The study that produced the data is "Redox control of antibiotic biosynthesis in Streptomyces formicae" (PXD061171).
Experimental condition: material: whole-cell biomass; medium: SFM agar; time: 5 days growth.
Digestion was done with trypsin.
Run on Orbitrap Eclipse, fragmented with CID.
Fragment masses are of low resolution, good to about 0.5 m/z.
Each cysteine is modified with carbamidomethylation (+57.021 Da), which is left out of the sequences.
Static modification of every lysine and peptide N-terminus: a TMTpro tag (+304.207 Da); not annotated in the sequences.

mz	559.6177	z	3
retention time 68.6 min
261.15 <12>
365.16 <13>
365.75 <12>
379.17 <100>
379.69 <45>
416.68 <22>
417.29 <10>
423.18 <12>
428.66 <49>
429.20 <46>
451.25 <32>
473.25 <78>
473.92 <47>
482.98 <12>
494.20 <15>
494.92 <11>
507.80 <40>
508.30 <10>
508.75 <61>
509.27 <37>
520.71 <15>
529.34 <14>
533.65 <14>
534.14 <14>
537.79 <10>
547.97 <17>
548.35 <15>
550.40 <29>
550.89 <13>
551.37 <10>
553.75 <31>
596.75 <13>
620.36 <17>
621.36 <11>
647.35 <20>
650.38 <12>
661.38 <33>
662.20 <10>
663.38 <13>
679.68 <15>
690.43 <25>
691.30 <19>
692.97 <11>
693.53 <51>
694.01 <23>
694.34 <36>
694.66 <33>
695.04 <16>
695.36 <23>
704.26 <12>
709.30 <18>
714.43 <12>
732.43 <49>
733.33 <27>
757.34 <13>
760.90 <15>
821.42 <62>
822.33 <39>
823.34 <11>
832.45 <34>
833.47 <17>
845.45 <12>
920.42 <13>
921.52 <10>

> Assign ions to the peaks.
y6 690.43 | y7 +M 821.42 | y8 +V 920.42 | b2 +WE 620.36 | b3 +H 757.34 | b3²⁺ 379.17 | b5²⁺ +VM 494.20 | b6²⁺ +S 537.79 | prec-H2O³⁺ 553.75 | y7 iso1 822.33

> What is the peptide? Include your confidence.
1. WEHVMSEAVER (prob. 0.99)

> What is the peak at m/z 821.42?
The ion y7 accounts for m/z 821.42: the last 7 residues (MSEAVER), charge 1+.